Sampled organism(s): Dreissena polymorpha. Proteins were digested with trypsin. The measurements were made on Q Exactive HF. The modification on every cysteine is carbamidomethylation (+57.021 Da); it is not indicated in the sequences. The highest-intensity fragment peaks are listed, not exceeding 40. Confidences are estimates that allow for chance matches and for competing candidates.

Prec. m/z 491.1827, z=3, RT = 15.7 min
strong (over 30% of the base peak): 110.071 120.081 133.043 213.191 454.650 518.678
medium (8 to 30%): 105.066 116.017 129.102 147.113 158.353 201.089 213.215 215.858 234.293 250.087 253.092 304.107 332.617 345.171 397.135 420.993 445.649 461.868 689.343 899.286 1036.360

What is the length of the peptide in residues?
14 amino acid residues.

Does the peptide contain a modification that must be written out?
Negative.

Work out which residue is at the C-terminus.
Alanine, i.e. A.

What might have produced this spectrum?
HDCGHGEDAGVSCA
Confidence: 99%

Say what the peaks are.
110.071 (immonium H), 133.043 (immonium C(cam)), 250.087 (y2), 253.092 (b2), 304.107 (b5(2+)), 332.617 (b6(2+)), 397.135 (b7(2+)), 445.649 (b8-18(2+)), 454.650 (b8(2+)), 518.678 (b10(2+)), 1036.360 (b10)

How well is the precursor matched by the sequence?
Calc. m/z 491.1824, error +0.7 ppm.

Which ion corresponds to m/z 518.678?
m/z 518.678 is identified as b10(2+), representing the first 10 residues (HDCGHGEDAG), charge 2+.

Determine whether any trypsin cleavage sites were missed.
No site was missed.